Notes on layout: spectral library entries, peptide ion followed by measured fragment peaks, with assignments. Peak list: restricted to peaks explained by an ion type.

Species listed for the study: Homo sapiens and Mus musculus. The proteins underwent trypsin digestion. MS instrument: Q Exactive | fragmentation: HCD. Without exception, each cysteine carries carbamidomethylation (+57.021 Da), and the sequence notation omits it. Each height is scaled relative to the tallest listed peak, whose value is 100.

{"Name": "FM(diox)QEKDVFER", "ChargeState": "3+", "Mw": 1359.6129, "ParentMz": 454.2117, "MZ": [101.072, 102.055, 112.088, 120.081, 158.093, 175.120, 226.119, 283.111, 287.134, 292.096, 304.161, 311.107, 397.212, 451.231, 516.762, 517.253, 550.300, 607.277, 665.327, 811.332, 922.469], "h": [6, 10, 2, 100, 3, 24, 2, 8, 2, 8, 8, 9, 2, 22, 11, 10, 14, 17, 17, 4, 6], "ann": ["imm Q", "imm E", "imm R-NH3", "imm F", "y1-NH3", "y1", "y3^2+", "a2", "y2-NH3", "int. M(diox)Q", "y2", "b2", "y6^2+", "y3", "y8-H2O^2+", "y8-NH3^2+", "y4", "y9^2+", "y5", "b6", "y7"]}
Match probability: 0.90

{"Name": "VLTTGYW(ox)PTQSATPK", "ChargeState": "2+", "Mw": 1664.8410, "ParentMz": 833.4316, "MZ": [129.103, 136.076, 185.093, 185.165, 203.104, 213.160, 244.166, 314.209, 327.166, 345.215, 423.170, 524.219, 586.285, 829.444, 1013.509, 1031.519, 1194.569, 1251.603, 1352.639, 1453.706, 1454.705], "h": [9, 12, 11, 37, 7, 30, 25, 7, 7, 11, 7, 7, 8, 100, 15, 32, 12, 23, 13, 10, 13], "ann": ["y1-H2O", "imm Y", "int. TT-H2O", "a2", "int. TT", "b2", "y2", "b3", "int. PTQ", "y3", "int. GYW(ox)", "int. TGYW(ox)", "int. PTQSAT", "y8", "y9-H2O", "y9", "y10", "y11", "y12", "y13", "y13 13C"]}
Match probability: 0.90

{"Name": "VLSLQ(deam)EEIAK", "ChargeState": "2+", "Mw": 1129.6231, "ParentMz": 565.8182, "MZ": [84.045, 84.082, 86.097, 102.054, 129.103, 130.087, 147.113, 157.134, 185.131, 185.165, 201.124, 213.160, 218.151, 259.093, 282.183, 300.193, 330.167, 331.234, 370.125, 372.178, 388.135, 460.280, 501.220, 700.355, 701.345, 718.366, 831.447, 918.479, 1031.570], "h": [4, 8, 93, 8, 10, 5, 10, 5, 7, 100, 13, 33, 8, 6, 6, 6, 4, 9, 3, 3, 7, 7, 4, 3, 5, 16, 11, 55, 7], "ann": ["imm E-H2O", "imm K-NH3", "imm L/I", "imm E", "y1-H2O", "y1-NH3", "y1", "int. IA-CO", "int. IA", "a2", "y2-NH3", "b2", "y2", "int. Q(deam)E", "b3-H2O", "b3", "int. SLQ(deam)", "y3", "int. Q(deam)EE-H2O", "int. LQ(deam)E", "int. Q(deam)EE", "y4", "int. LQ(deam)EE", "y6-H2O", "y6-NH3", "y6", "y7", "y8", "y9"]}
Match probability: 0.98

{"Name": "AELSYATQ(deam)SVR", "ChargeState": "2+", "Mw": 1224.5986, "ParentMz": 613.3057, "MZ": [86.097, 102.056, 136.076, 173.093, 175.119, 201.088, 314.172, 361.222, 383.197, 490.265, 591.313, 662.350, 825.410, 912.445, 1025.528], "h": [96, 28, 35, 56, 37, 100, 16, 10, 9, 8, 31, 61, 55, 80, 34], "ann": ["imm L/I", "imm E", "imm Y", "a2", "y1", "b2", "b3", "y3", "b4-H2O", "y4", "y5", "y6", "y7", "y8", "y9"]}
Match probability: 0.98